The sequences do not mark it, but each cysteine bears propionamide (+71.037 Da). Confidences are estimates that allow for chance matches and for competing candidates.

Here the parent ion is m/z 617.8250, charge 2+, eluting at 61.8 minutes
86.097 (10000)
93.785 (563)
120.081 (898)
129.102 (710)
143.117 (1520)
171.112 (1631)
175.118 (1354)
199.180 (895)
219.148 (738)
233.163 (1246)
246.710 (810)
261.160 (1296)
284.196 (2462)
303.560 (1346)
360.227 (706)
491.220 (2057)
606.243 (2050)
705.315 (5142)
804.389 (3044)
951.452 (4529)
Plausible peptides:
- GLIFVVDSNDR	high, 99%
Modifications: none
Calculated mass: 1233.6354 Da
Error: +0.1 ppm
Explained intensity: 88%
Bonds covered: 7 of 10
Measured neutral mass: 1233.635 Da
Residues the ladder does not order: G1-L2, S8-D10
Assigned peaks:
86.097	immonium L/I
705.315	y6
951.452	y8
804.389	y7
284.196	b3
491.220	y4
606.243	y5
171.112	b2
143.117	a2
175.118	y1
261.160	int IF
233.163	int IF-CO
120.081	immonium F
360.227	int IFV

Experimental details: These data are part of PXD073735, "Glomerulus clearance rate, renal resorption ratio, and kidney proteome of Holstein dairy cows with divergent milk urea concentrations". Taxon: Bos taurus. Sample details: strain: German Holstein; material: kidney cortex and medulla; medium: total mixed ration, 15% crude protein. Cleavage enzyme: trypsin. Acquired on Q Exactive HF.